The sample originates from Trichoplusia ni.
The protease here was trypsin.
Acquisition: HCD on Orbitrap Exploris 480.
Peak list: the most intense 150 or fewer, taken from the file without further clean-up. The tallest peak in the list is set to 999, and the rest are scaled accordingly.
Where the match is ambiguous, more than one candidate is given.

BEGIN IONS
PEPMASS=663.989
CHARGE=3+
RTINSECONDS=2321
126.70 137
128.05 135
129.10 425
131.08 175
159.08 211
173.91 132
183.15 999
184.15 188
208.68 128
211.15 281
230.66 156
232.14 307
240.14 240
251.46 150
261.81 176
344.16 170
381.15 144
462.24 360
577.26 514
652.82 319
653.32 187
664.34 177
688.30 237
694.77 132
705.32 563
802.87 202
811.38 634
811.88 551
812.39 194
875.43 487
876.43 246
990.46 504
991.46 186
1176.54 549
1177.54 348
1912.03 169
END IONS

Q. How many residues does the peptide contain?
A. Residues: 18.

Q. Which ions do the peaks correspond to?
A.
mz,ion
232.14,y2 +GR
462.24,y4 +TE
577.26,y5 +D
705.32,y6 +Q
875.43,y8 +GL
990.46,y9 +D
1176.54,y10 +W
652.82,y11++ +K
811.38,y14++ +STE
159.08,b2 +GT
344.16,y3-NH3
688.30,y6-NH3
802.87,y14-NH3++
131.08,a2
183.15,internal PL-CO
211.15,internal PL
184.15,internal PL-CO M+1
653.32,y11++ M+1
811.88,y14++ M+1
812.39,y14++ M+2
876.43,y8 M+1
991.46,y9 M+1
1177.54,y10 M+1

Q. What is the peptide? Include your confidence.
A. GTPLSTEKWDGLQDTEGR [secure, 99%]

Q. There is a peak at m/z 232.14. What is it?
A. The ion y2 gives the peak at m/z 232.14; it corresponds to the last 2 residues (GR), charge 1+.

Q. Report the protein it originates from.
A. TBC1 domain family member 15 (LOC113497212, A0A7E5VVT0), residues 286 to 303.